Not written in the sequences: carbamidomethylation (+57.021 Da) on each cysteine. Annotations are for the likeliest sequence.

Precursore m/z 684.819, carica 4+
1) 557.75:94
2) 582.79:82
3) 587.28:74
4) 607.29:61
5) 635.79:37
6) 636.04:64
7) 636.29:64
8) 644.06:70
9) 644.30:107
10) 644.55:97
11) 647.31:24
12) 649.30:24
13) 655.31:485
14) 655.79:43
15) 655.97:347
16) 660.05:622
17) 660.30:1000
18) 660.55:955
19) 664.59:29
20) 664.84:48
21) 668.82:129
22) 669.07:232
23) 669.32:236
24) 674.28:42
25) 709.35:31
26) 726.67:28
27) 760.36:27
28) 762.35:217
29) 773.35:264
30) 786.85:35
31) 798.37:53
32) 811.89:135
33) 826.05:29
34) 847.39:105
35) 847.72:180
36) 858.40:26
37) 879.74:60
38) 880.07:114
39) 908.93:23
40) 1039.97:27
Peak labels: 582.79 y9(2+), 647.31 y10(2+) +E, 762.35 y12(2+) +TE, 811.89 y13(2+) +V, 587.28 y14(3+) +H, 908.93 y15(2+) +G, 655.31 y16(3+) +F, 1039.97 y17(2+) +D, 726.67 y18(3+) +V, 760.36 y19(3+) +T, 798.37 y20(3+) +N, 847.39 y21(3+) +M(+15.99), 635.79 y21(4+), 879.74 y22(3+) +P, 660.05 y22(4+), 773.35 b7, 557.75 b10(2+) +FGH, 607.29 b11(2+) +V, 786.85 b14(2+) +TEE, 709.35 b7-CH4SO, 649.30 b12-NH3(2+), 668.82 precursor-CH4SO(4+), 674.28 int PM(+15.99)NTVD, 636.04 y21(4+)+i, 636.29 y21(4+)+2i, 660.30 y22(4+)+i, 660.55 y22(4+)+2i, 669.07 precursor-CH4SO(4+)+i, 669.32 precursor-CH4SO(4+)+2i, 847.72 y21(3+)+i, 880.07 y22(3+)+i
Leading candidate: VPM(+15.99)NTVDFGHVTEEW(+31.99)RDLQSAEK
Posterior probability: 0.75

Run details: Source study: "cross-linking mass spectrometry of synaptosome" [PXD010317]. Sample source (organism): Mus musculus. Sample conditions: run type: fraction series; strain: C57BL/6; material: hippocampus; extract: synaptosome fraction; treatment: DSSO cross-linking; fraction: SCX fraction 17. Proteins were subjected to digestion with trypsin. Which instrument and fragmentation? LTQ Orbitrap Elite and CID.